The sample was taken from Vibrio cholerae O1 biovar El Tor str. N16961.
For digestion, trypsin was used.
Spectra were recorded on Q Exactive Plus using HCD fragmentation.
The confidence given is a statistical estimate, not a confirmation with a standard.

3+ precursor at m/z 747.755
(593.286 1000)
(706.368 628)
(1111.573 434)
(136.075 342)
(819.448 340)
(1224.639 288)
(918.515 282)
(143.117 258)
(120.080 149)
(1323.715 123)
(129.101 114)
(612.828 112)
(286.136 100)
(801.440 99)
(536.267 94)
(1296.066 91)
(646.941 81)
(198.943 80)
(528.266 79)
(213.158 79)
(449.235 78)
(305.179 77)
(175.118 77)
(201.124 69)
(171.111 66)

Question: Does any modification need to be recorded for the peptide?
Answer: No, none.

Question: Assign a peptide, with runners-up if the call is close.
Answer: GIDLEIQRGEIVVIIGSSGTGK (prob. 99%)

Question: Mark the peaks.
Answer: y3 (305.179), y5 (449.235), y6 (536.267), y7 (593.286), y8 (706.368), y9 (819.448), y10 (918.515), b2 (171.111), b3 (286.136), b5 (528.266), b10 (1111.573), b11 (1224.639), b11++ (612.828), b12 (1323.715), y1-H2O (129.101), y9-H2O (801.440), a2 (143.117), int(IV) (213.158)